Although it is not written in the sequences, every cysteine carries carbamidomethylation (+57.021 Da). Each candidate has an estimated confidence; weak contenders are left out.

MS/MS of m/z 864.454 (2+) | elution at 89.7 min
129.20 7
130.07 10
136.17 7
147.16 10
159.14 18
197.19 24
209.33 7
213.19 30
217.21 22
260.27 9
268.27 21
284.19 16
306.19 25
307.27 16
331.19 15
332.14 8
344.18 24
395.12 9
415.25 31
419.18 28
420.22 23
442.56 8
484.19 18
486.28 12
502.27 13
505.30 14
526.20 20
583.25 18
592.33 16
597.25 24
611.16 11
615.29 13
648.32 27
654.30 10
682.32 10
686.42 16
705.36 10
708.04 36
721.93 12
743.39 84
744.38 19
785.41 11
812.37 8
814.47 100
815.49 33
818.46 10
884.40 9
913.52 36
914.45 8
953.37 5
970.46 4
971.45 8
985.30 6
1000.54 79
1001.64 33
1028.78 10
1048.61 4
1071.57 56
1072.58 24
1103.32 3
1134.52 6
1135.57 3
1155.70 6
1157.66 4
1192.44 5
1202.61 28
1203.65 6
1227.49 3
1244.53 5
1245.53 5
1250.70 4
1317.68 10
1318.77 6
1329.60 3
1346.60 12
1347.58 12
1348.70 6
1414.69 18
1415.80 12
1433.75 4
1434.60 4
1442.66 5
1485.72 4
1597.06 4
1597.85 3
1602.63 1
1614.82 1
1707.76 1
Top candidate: IT[Formyl]APDMASVAGAANVAIK
Reliability: 0.65
Close rivals: [Formyl]-ITAPDMASVAGAANVAIK (0.10)
Matched peaks under the best match: 129.20: y1-H2O, 130.07: y1-NH3, 147.16: y1, 260.27: y2, 331.19: y3, 526.20: b5, 597.25: y6-H2O, 615.29: y6, 686.42: y7, 708.04: y15(2+), 743.39: y8, 744.38: y8 isotope, 814.47: y9, 815.49: y9 isotope, 913.52: y10, 985.30: b10, 1000.54: y11, 1001.64: y11 isotope, 1071.57: y12, 1072.58: y12 isotope, 1202.61: y13, 1203.65: y13 isotope, 1317.68: y14, 1318.77: y14 isotope, 1414.69: y15, 1415.80: y15 isotope, 1485.72: y16, 1614.82: y17

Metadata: The sample derives from Danio rerio. The sample: material: extracellular vesicles. For digestion, trypsin was used. Fragmentation was carried out by HCD, with LTQ Orbitrap as the instrument. The fragment scans are low resolution (about ±0.5 m/z).